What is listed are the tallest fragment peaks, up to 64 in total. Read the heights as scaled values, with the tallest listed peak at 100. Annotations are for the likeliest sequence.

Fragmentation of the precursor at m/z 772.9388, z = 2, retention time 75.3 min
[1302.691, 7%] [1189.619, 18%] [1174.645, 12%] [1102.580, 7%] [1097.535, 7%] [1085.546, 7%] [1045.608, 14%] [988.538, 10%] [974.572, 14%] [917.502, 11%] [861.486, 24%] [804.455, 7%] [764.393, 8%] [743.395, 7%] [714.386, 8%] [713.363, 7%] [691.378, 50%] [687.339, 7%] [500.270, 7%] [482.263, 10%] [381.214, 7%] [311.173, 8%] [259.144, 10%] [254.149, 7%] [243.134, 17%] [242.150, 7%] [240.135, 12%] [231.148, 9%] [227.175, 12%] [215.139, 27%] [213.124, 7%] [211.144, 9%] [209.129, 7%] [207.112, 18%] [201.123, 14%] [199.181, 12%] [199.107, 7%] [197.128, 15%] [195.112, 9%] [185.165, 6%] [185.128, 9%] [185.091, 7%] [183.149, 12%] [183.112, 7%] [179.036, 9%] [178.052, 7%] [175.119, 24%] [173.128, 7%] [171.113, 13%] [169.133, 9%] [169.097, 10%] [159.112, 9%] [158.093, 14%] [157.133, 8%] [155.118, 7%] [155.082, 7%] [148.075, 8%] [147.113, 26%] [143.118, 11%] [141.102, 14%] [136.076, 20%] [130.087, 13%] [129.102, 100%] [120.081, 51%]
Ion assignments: 147.113 y1+ +K; 381.214 y3+ +SF; 691.378 y7+; 804.455 y8+ +I; 861.486 y9+ +G; 974.572 y10+ +L; 1045.608 y11+ +A; 1174.645 y12+ +E; 243.134 b2+ +EL; 500.270 b4+ +KE; 129.102 y1-H2O+; 130.087 y1-NH3+; 482.263 b4-H2O+; 215.139 a2+; 240.135 int. PAA; 242.150 int. ALG; 311.173 int. PAAA; 120.081 Imm-F
Peptide: ELKEALGIPAAASFK [very strong]
Chemical formula: C71H117N17O21; Intensity explained: 47%; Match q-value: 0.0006; Protein: Bifunctional purine biosynthesis protein ATIC (ATIC, P31939); Protein's organism: Homo sapiens

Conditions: The sample was obtained from Homo sapiens. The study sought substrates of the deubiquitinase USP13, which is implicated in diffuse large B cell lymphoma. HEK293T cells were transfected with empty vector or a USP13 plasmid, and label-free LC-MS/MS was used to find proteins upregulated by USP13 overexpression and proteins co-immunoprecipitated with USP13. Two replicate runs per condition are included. The sample: strain: HEK293T; material: cells; genotype: empty vector; medium: DMEM with 10% fetal bovine serum; time: 48 h after transfection. Proteins were subjected to digestion with trypsin. Measured on Q Exactive (HCD).